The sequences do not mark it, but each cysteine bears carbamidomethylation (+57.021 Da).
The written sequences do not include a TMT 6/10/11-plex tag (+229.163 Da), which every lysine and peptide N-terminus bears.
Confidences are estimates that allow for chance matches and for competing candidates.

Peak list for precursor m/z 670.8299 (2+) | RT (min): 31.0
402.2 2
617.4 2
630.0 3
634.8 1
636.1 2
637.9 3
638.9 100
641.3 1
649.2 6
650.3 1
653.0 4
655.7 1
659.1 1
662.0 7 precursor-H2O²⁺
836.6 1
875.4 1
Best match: GDVGTSCLM[+15.9949]R
Probability correct: 60%
Alternatives: something else (40%)

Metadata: The sample analysed here came from Homo sapiens. Experimental condition: run type: fraction series; material: hiPSC-derived pancreatic endocrine cells and adult pancreatic islets (mixed in TMT pool); extract: basic pH reversed-phase peptide fraction. Protease used: trypsin. Instrument: Orbitrap Fusion (fragmentation by CID). Low-resolution MS/MS; allow 0.5 m/z on fragment masses.